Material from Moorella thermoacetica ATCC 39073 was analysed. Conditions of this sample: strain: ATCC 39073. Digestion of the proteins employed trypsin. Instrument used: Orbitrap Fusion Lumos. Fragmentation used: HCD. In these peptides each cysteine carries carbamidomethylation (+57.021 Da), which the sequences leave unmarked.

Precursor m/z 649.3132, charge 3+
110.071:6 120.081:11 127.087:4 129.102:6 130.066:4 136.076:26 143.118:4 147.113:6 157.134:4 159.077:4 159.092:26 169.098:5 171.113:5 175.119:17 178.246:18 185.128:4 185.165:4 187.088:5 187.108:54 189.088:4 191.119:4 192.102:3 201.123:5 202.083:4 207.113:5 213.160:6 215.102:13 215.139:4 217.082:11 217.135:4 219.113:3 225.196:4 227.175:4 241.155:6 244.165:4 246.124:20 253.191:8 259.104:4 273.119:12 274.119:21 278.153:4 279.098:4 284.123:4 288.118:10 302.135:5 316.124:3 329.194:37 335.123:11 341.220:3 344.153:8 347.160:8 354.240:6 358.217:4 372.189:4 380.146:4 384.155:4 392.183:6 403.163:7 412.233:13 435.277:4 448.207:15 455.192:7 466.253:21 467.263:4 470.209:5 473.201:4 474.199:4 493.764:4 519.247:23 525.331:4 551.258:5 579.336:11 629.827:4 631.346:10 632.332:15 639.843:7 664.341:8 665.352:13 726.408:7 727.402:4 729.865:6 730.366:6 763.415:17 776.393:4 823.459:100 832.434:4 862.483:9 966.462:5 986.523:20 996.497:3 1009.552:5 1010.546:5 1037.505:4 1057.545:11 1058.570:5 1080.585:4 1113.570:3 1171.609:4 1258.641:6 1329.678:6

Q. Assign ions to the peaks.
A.
823.459 y7
187.108 a2
329.194 y3
159.092 imm. W
136.076 imm. Y
274.119 internal SW
466.253 y4
246.124 internal SW-CO
986.523 y8
175.119 y1
412.233 y7²⁺
215.102 b2
273.119 internal ASN
1057.545 y9
579.336 y5
120.081 imm. F
726.408 y6
403.163 internal SWE
730.366 y13²⁺ iso1
729.865 y13²⁺
1258.641 y11
110.071 imm. H
1329.678 y12
302.135 b3
470.209 b4-H2O
202.083 internal SN
629.827 y11²⁺
284.123 b3-H2O
474.199 internal SWEA
493.764 y8²⁺
159.077 internal AS
1171.609 y10

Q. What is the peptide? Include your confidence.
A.
1. DVSWEASNAYPFLHPGR	0.99
Likely co-fragmented peptide: SEAFVVLNFDR [z=2] - b2 217.082, b3 288.118, y4 551.258, y5 664.341, y6 763.415, y7 862.483, y8 1009.552, y9 1080.585